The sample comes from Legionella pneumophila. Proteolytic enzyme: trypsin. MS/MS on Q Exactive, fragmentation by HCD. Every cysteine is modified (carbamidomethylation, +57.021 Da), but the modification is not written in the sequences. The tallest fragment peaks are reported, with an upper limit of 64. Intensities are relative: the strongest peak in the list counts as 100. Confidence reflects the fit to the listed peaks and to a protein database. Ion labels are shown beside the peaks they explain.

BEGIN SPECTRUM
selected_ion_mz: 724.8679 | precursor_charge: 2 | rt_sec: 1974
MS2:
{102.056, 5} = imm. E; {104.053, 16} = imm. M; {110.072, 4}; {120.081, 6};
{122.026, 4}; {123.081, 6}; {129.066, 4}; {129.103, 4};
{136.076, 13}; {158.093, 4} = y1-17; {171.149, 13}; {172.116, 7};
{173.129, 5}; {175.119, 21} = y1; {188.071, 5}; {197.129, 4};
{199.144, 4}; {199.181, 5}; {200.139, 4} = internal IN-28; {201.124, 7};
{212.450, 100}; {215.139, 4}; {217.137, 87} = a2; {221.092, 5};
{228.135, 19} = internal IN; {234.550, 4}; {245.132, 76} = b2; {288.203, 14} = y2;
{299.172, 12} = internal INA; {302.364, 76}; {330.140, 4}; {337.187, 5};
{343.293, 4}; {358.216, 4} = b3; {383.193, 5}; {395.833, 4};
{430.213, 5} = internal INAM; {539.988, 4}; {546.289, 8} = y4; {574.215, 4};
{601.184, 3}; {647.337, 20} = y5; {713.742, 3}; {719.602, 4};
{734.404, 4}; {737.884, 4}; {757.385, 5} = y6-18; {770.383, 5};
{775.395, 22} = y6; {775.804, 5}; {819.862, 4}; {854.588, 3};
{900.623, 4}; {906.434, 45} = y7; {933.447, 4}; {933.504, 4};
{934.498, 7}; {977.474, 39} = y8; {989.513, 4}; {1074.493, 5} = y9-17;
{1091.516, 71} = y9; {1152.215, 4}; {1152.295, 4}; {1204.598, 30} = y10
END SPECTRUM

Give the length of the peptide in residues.
12 amino acid residues.

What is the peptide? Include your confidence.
{"MLINAMQTEEIR": 0.99}